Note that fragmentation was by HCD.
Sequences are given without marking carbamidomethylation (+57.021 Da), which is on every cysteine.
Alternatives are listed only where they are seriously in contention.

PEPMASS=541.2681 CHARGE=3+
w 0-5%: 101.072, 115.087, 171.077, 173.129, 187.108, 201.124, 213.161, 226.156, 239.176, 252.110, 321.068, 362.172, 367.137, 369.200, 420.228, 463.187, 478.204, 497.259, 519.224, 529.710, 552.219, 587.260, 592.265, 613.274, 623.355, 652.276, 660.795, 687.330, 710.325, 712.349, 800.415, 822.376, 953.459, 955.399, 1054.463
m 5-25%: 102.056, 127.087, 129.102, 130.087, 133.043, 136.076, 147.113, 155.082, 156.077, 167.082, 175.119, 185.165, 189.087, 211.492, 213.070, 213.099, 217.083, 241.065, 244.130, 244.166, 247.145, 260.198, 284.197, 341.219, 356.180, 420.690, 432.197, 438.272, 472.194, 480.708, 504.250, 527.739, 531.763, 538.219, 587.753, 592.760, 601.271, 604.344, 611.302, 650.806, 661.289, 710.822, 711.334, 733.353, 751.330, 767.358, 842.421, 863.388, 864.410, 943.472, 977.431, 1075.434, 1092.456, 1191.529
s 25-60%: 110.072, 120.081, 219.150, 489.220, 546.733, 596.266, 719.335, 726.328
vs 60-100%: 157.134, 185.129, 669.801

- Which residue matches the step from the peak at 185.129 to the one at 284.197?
  Delta = 99.068; match: valine (V) (residue mass 99.068).

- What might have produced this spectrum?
  ALVFVDNHDNQRGH
Confidence: 99%
Alternative assignments: none

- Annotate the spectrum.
  157.134 → a2+
669.801 → y11++
185.129 → b2+
596.266 → y10++
110.072 → Imm-H
120.081 → Imm-F
219.150 → int VF-CO
719.335 → y12++
726.328 → y6+
546.733 → y9++
489.220 → y8++
611.302 → y5+
1092.456 → y9+
247.145 → int VF
661.289 → y11-NH3++
432.197 → y7++
863.388 → y7+
710.822 → y12-NH3++
156.077 → y1+
977.431 → y8+
538.219 → y9-NH3++
587.753 → y10-NH3++
284.197 → b3+
1191.529 → y10+
480.708 → y8-NH3++
185.165 → int LV-CO
767.358 → y13-NH3++
1075.434 → y9-NH3+
213.099 → y2+
660.795 → y11-H2O++
362.172 → int FVD
101.072 → Imm-Q
369.200 → y3+
367.137 → int DNH
252.110 → int NH
497.259 → y4+
710.325 → y12-H2O++
587.260 → y10-H2O++
213.161 → int LV

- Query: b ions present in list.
  b2 and b3.